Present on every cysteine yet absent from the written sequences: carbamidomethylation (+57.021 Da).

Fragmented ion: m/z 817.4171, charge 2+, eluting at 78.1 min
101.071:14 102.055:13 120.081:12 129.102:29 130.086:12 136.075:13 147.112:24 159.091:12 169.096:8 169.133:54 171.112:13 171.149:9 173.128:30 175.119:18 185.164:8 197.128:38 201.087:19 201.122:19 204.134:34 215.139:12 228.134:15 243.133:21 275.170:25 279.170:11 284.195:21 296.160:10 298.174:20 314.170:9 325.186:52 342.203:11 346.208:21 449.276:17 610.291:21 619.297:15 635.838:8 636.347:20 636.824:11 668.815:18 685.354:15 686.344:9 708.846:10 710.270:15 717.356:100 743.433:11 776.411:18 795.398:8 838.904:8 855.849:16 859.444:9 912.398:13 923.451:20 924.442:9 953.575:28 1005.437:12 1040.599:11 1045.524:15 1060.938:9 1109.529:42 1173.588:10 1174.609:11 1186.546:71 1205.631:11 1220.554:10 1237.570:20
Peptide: SLPVQWM[Oxidation]DTTLAAGK, 0.99
PTMs: oxidation on M7; Chemical formula: C72H116N18O23S; Error: +0.9 ppm; Intensity explained: 49%
Assignments:
* 147.112 = y1 +K
* 204.134 = y2 +G
* 275.170 = y3 +A
* 346.208 = y4 +A
* 776.411 = y8
* 923.451 = y9 +M[Oxidation]
* 1109.529 = y10 +W
* 1237.570 = y11 +Q
* 619.297 = y11²⁺
* 717.356 = y13²⁺ +PV
* 201.122 = b2 +SL
* 298.174 = b3 +P
* 129.102 = y1-H2O
* 130.086 = y1-NH3
* 859.444 = y9-CH4SO
* 1045.524 = y10-CH4SO
* 1173.588 = y11-CH4SO
* 1220.554 = y11-NH3
* 610.291 = y11-H2O²⁺
* 685.354 = y13-CH4SO²⁺
* 708.846 = y13-NH3²⁺
* 173.128 = a2
* 325.186 = PVQ internal
* 101.071 = imm Q
* 159.091 = imm W

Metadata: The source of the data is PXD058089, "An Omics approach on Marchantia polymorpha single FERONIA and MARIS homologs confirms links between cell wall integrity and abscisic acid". Derived from Marchantia polymorpha. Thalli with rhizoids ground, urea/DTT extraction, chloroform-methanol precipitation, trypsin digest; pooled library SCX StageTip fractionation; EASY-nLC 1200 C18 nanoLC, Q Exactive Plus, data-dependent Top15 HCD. Sample details: run type: fraction series; material: thallus with rhizoids; pooled conditions: Tak-1, Tak-2, Mpfer-1, Mpmri-1; extract: strong cation exchange fractionation; fraction: SCX fraction 5. The proteins underwent trypsin digestion. The measurements used Q Exactive Plus as the mass spectrometer and HCD for fragmentation.